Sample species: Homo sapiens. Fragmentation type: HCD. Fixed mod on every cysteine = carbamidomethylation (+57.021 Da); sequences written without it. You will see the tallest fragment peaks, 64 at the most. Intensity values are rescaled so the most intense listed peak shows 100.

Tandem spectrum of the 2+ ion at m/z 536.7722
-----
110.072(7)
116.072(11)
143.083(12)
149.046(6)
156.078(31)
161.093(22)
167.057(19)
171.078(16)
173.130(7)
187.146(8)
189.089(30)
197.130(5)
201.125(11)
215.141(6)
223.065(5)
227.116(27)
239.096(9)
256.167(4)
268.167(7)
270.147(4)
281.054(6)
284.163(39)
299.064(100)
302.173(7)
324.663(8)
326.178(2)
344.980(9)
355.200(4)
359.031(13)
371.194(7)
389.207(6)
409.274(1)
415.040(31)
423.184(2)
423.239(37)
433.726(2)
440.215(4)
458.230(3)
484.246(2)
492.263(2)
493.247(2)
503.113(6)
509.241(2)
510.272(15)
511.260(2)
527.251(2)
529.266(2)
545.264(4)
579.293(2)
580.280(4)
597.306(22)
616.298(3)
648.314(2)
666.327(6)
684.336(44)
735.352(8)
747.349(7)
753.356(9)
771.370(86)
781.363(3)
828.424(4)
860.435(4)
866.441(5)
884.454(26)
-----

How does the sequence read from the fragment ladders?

A neutral mass of 1071.530 Da follows from the precursor at m/z 536.7722 with charge 2+.

The y series goes from the C-terminus, and its starting value is water plus a proton (19.018):
y1 156.078: +137.060 = H
y2 227.116: +71.038 = A
y4 423.239: +196.123 = a gap that fits P + V (order open)
y5 510.272: +87.033 = S
y6 597.306: +87.034 = S
y7 684.336: +87.030 = S
y8 771.370: +87.034 = S
y9 884.454: +113.084 = L/I
MH+ exceeds the last y ion by 188.08, corresponding to a gap that fits S + T (order open)

b series, reading in from the N-terminus, initial value a proton (1.007):
b2 189.089: +188.082 = a gap that fits G + M, or S + T (order open)
b3 302.173: +113.084 = L/I
b4 389.207: +87.034 = S

These singly charged ions give only part of the sequence: <gap 188.082>LSSSS<gap 196.123>AH. Read L as L or I.

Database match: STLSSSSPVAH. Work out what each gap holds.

- ST: calculated 188.080, observed 188.082
- PV: calculated 196.121, observed 196.123
Its calculated mass is 1071.520 Da, and the precursor gives 1071.530.

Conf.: firm
Fragment annotation: 110.072 -> imm H | 156.078 -> y1 | 161.093 -> a2 | 171.078 -> b2-H2O | 173.130 -> int(LS-CO) | 187.146 -> int(TL-CO) | 189.089 -> b2 | 197.130 -> int(PV) | 201.125 -> int(LS) | 215.141 -> int(TL) | 227.116 -> y2 | 268.167 -> int(PVA) | 284.163 -> b3-H2O | 302.173 -> b3 | 355.200 -> int(SPVA) | 371.194 -> b4-H2O | 389.207 -> b4 | 423.239 -> y4 | 433.726 -> y9-H2O++ | 458.230 -> b5-H2O | 484.246 -> y10-H2O++ | 492.263 -> y5-H2O | 510.272 -> y5 | 545.264 -> b6-H2O | 579.293 -> y6-H2O | 597.306 -> y6 | 666.327 -> y7-H2O | 684.336 -> y7 | 753.356 -> y8-H2O | 771.370 -> y8 | 828.424 -> b9-H2O | 866.441 -> y9-H2O | 884.454 -> y9